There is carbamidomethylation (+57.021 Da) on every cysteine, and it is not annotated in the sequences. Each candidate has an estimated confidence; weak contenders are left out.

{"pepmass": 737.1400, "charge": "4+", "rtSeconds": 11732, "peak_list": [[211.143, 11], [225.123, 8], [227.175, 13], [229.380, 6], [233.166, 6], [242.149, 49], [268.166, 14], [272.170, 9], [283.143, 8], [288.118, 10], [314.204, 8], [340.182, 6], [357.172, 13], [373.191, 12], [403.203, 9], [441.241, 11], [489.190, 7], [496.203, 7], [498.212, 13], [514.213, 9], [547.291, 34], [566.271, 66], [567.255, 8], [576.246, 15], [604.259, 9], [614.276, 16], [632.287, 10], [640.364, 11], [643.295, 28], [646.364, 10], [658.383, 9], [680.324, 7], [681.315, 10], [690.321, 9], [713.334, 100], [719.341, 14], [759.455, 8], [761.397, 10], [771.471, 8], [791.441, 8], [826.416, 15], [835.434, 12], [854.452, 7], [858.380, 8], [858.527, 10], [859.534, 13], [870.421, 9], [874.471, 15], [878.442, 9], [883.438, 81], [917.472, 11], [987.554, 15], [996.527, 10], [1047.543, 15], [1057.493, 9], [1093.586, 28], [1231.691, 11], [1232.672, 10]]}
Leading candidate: EPTGESSGLQLLAKPELTPLGIFYNNR as its M+1 isotope (prob. 0.85) or another sequence or form (prob. 0.15)
Modified residues: none | Formula: C132H210N34O42 | Theoretical neutral mass: 2943.5342 Da | Matched intensity: 54% | Bonds covered: 9 of 26 | Taxon: Homo sapiens | Order not fixed by the main ion series: E1-E5, S6-L9, Q10-T18, N25-R27
Assignments:
713.334: y5
883.438: y7
566.271: y4
242.149: internal LQ
547.291: y9++
1093.586: y9
826.416: y6
268.166: internal PLG
357.172: y5++
227.175: internal LL
917.472: b18-H2O++
211.143: internal PL
996.527: y8
288.118: internal TGE
514.213: b5
403.203: y3
858.380: b9
496.203: b5-H2O

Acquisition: Species sampled: Homo sapiens. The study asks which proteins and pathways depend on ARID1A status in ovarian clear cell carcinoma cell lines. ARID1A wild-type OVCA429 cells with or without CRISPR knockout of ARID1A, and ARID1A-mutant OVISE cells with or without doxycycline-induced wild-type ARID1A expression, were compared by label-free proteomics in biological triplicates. Conditions of this sample: material: cultured cells; medium: RPMI 1640 with 10% fetal calf serum. The protease here was trypsin. Note that fragmentation was by HCD.